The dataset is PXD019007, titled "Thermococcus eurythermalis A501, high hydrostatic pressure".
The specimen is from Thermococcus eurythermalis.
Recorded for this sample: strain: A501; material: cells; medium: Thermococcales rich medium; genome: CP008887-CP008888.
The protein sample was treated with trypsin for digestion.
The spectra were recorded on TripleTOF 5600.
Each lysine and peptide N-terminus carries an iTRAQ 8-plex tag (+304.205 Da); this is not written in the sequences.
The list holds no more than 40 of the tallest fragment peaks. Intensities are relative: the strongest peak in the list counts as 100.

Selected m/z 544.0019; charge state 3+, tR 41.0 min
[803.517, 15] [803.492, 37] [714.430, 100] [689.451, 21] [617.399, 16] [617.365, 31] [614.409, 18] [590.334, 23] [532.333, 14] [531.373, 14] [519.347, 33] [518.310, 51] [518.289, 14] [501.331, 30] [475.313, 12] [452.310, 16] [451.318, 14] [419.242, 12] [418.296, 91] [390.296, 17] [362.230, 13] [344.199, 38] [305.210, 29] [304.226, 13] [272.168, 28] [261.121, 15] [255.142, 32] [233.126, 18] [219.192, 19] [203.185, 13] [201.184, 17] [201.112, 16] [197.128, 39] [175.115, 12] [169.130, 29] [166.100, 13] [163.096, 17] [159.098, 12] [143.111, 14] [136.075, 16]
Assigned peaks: 272.17 is y2 +PR, 518.31 is y4 +FV, 617.37 is y5 +V, 714.43 is y6 +P, 418.30 is b1 +I, 519.35 is b2 +T, 689.45 is b4 +IG, 803.49 is b5 +N, 255.14 is y2-NH3, 501.33 is b2-H2O, 614.41 is b3-H2O, 390.30 is a1, 197.13 is PV internal, 344.20 is PVF internal, 305.21 is cleaved tag
Leading candidate: ITIGNLPVFVPR
Confidence in the match: near certain, 99%
Theoretical neutral mass: 1628.9921 Da
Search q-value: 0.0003
Taxon: Thermococcus eurythermalis
Neutral mass: 1628.984 Da
Stretches of unproven order: I3-G4, F9-V10, P11-R12